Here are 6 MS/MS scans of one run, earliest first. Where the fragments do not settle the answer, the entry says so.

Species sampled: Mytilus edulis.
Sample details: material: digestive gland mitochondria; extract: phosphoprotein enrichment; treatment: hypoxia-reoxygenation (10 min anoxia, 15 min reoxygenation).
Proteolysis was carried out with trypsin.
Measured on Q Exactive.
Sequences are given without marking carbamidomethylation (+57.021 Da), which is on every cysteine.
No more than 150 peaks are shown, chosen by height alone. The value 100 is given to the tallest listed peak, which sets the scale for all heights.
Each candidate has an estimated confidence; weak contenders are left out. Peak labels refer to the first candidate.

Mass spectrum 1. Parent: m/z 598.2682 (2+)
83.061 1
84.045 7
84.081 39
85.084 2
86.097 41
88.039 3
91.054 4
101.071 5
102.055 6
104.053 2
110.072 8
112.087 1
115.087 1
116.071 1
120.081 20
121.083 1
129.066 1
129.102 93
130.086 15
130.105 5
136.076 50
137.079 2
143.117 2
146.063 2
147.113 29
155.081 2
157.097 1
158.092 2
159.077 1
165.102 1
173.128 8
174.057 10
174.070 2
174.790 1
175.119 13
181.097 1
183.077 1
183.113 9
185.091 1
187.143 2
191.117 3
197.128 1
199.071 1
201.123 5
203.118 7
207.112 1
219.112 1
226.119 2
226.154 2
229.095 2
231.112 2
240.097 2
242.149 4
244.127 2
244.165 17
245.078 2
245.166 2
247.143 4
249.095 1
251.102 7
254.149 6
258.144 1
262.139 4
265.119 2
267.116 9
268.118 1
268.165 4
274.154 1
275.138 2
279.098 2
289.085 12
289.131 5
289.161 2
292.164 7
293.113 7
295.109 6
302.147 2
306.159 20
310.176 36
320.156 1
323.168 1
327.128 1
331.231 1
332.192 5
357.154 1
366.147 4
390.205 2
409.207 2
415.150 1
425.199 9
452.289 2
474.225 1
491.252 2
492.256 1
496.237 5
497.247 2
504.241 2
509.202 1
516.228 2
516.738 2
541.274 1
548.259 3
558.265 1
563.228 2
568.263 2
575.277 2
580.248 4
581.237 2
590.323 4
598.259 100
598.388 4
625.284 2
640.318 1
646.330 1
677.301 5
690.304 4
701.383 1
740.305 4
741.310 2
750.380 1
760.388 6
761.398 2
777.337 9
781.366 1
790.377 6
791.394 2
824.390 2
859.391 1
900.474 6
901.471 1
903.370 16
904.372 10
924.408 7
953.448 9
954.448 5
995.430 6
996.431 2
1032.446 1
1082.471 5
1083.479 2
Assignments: y1 (147.113) | y2 (262.139) | y3 (409.207) | y4 (496.237) | y5 (625.284) | y6 (740.305) | y7 (903.370) | y8^2+ (516.228) | b2 (292.164) | y1-18 (129.102) | y1-17 (130.086) | y2-18 (244.127) | b2-18 (274.154) | b2-17 (275.138) | imm E-18 (84.045) | imm K-17 (84.081) | imm D (88.039) | imm E (102.055) | imm F (120.081) | imm Y (136.076) | imm K-17 13C (85.084) | imm F 13C (121.083) | y1-18 13C (130.105) | imm Y 13C (137.079) | y6 13C (741.310) | y7 13C (904.372)
First choice: YKYDESFDK at M+1 99%
Cleavages seen: 8 of 8

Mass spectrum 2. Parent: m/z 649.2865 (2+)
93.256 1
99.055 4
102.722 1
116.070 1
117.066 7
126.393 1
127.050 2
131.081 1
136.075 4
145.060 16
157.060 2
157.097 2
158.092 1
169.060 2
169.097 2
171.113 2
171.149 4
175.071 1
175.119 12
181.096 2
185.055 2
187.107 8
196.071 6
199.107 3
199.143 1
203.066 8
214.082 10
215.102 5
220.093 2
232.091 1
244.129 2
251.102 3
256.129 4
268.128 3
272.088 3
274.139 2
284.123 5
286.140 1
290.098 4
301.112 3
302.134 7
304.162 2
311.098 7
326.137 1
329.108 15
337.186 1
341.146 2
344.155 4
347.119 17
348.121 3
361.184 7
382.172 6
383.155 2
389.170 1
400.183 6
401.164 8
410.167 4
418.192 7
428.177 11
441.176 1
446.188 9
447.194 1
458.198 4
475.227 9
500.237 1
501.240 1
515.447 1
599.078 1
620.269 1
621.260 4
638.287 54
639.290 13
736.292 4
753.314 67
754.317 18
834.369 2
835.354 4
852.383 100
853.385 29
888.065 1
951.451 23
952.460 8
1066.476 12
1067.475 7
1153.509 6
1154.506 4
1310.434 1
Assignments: y1 (175.119) | y2 (304.162) | y3 (361.184) | y4 (475.227) | y5 (638.287) | y6 (753.314) | y7 (852.383) | y8 (951.451) | y9 (1066.476) | y10 (1153.509) | b2 (145.060) | b3 (232.091) | b4 (347.119) | b5 (446.188) | y1-17 (158.092) | y3-17 (344.155) | y4-17 (458.198) | y5-17 (621.260) | y6-17 (736.292) | y7-18 (834.369) | y7-17 (835.354) | b2-18 (127.050) | b3-18 (214.082) | b4-18 (329.108) | b5-18 (428.177) | a2 (117.066) | a5 (418.192) | int(SS-18) (157.060) | int(VV-28) (171.149) | int(SS) (175.071) | int(SD-18) (185.055) | int(DV-28) (187.107) | int(VV) (199.143) | int(SD) (203.066) | int(DV) (215.102) | int(SSD-18) (272.088) | int(SDV-18) (284.123) | int(SSD) (290.098) | int(NGE) (301.112) | int(SDV) (302.134) | imm Y (136.075) | b4 13C (348.121) | b5 13C (447.194) | y5 13C (639.290) | y6 13C (754.317) | y7 13C (853.385) | y8 13C (952.460) | y9 13C (1067.475) | y10 13C (1154.506)
First choice: GSSDVVDYNGER 75%

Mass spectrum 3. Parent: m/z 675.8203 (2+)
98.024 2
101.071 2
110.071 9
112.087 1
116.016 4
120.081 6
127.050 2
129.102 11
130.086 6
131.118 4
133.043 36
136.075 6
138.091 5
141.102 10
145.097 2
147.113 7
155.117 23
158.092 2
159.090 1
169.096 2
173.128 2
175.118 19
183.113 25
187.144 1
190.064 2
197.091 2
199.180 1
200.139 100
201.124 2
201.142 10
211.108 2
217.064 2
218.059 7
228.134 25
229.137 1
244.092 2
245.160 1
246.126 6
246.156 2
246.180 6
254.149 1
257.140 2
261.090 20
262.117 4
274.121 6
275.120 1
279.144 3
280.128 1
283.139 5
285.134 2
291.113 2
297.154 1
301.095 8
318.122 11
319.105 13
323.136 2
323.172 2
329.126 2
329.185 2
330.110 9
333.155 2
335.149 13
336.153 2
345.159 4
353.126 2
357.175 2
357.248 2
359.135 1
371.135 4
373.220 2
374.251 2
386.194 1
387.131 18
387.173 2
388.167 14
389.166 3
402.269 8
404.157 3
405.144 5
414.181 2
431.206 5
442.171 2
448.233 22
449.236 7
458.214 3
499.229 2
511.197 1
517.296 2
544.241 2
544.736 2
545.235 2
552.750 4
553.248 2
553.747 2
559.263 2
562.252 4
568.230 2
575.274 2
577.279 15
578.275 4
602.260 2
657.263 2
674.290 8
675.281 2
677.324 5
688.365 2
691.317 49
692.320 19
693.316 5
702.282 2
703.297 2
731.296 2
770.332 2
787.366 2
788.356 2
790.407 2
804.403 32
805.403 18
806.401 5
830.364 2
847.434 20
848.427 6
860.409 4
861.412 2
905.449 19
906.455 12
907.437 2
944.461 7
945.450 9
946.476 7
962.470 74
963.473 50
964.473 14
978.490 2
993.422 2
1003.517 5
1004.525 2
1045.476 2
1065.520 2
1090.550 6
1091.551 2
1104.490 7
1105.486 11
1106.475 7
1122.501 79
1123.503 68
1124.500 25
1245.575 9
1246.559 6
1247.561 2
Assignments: y1 (175.118) | y2 (335.149) | y3 (448.233) | y4 (577.279) | y5 (691.317) | y6 (804.403) | y7 (905.449) | y8 (962.470) | y9 (1122.501) | b2 (228.134) | b3 (388.167) | y1-17 (158.092) | y2-17 (318.122) | y3-17 (431.206) | y4-18 (559.263) | y8-18 (944.461) | y8-17 (945.450) | y9-18 (1104.490) | y9-18^2+ (552.750) | b2-17 (211.108) | b3-17 (371.135) | a2 (200.139) | int(CG-28) (190.064) | int(CG) (218.059) | int(NE) (244.092) | int(LC-28) (246.126) | int(LC) (274.121) | int(CGT-18) (301.095) | int(CGT) (319.105) | int(LNE) (357.175) | imm R-17 (112.087) | imm C(cam) (133.043) | a2 13C (201.142) | b2 13C (229.137) | y2 13C (336.153) | y3 13C (449.236) | y9-18^2+ 13C (553.248) | y9-18^2+ 13C2 (553.747) | y5 13C (692.320) | y6 13C (805.403) | y6 13C2 (806.401) | y7 13C (906.455) | y8 13C (963.473) | y8 13C2 (964.473) | y9-18 13C (1105.486) | y9 13C (1123.503) | y9 13C2 (1124.500)
First choice: NLCGTLNELCR at M+1 99%
Cleavages seen: 9 of 10

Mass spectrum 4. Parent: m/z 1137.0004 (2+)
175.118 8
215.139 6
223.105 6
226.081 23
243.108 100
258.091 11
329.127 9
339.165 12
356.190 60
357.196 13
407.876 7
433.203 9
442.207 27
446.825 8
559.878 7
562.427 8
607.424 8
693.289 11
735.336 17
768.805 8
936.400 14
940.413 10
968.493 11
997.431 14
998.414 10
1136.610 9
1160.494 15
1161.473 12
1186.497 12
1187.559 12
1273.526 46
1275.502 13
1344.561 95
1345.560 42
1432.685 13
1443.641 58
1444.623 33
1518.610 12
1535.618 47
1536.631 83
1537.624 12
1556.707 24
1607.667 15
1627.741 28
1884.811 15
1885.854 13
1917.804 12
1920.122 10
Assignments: y4 (433.203) | y8 (940.413) | y9 (997.431) | y10 (1160.494) | y11 (1275.502) | y13 (1535.618) | b2 (243.108) | b3 (356.190) | y13-17 (1518.610) | b2-17 (226.081) | b3-17 (339.165) | b12-17 (1443.641) | b3 13C (357.196) | y13 13C (1536.631) | y13 13C2 (1537.624)
First choice: NQIFYAPYDYGQYTDNDGK at M+1 90%
Cleavages seen: 8 of 18

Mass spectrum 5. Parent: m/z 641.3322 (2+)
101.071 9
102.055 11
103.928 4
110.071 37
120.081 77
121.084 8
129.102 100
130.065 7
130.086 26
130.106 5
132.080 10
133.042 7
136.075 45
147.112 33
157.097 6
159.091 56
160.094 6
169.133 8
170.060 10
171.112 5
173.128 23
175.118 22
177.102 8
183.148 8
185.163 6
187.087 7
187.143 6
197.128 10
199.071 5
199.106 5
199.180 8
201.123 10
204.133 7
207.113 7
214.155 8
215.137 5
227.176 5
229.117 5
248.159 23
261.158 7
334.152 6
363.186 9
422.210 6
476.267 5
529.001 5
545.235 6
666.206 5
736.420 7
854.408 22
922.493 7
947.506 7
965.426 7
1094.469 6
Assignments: y1 (147.112) | y2 (248.159) | y3 (363.186) | y4 (476.267) | y6 (736.420) | y7 (922.493) | b4 (545.235) | y1-18 (129.102) | y1-17 (130.086) | imm F (120.081) | imm W (159.091) | imm F 13C (121.084) | y1-18 13C (130.106) | imm W 13C (160.094)
First choice: DDKWFLLDTK at M+1 99%
Cleavages seen: 6 of 9

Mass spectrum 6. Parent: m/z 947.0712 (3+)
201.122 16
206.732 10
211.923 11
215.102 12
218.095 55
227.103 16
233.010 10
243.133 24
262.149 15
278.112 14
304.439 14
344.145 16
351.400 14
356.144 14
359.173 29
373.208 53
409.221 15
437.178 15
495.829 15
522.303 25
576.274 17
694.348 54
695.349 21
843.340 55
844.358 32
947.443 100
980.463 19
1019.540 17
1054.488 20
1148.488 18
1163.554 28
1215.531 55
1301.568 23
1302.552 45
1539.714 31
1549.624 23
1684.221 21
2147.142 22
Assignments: y21^2+ (1302.552) | b7 (843.340) | y2-17 (201.122) | b19-18^2+ (1148.488)
First choice: SFYMQADSENTQHEWM[Oxidation]QAICFAK at M+1 30% / SFYM[Oxidation]QADSENTQHEWMQAICFAK at M+1 5%
The peaks do not settle the modification site.